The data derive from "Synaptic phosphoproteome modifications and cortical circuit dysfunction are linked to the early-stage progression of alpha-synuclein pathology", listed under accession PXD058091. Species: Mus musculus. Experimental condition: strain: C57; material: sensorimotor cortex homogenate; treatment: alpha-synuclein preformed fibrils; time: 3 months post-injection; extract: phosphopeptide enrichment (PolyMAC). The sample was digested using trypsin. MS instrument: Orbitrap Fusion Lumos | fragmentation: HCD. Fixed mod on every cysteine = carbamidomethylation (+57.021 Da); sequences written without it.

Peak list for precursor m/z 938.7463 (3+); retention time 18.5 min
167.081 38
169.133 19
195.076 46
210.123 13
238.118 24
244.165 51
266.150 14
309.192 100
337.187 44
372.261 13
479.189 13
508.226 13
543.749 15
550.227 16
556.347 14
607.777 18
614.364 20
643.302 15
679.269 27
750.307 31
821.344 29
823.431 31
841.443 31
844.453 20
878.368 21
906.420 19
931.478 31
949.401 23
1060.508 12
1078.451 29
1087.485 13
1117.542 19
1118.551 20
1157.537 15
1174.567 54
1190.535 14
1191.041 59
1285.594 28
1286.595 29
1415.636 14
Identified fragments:
244.165  y2 +PK
372.261  y3 +K
614.364  y6 +GNA
844.453  y8 +TE
931.478  y9 +S
1060.508  y10 +E
1117.542  y11 +G
1174.567  y12 +G
1190.535  y24²⁺
238.118  b3-H3PO4
337.187  b4-H3PO4
508.226  b10-H3PO4²⁺
543.749  b11-H3PO4²⁺
1157.537  b12-H3PO4
607.777  b13-H3PO4²⁺
1285.594  b14-H3PO4
643.302  b14-H3PO4²⁺
479.189  internal PEDH
550.227  internal PEDHA
679.269  internal PEDHAE
1118.551  y11 isotope
1286.595  b14-H3PO4 isotope
Possible peptides:
1. AS[+79.9663]PVPEDHAEAAGAEQGGESTEGNAKPK | 99%
Modifications: phosphorylation on S2 | Mass error: +1.0 ppm | Intensity explained: 48% | Protein match: Opioid growth factor receptor-like protein 1 (Ogfrl1, Q8VE52) | Protein positions: 64-91 | Organism: Mus musculus | Measured neutral mass: 2813.217 Da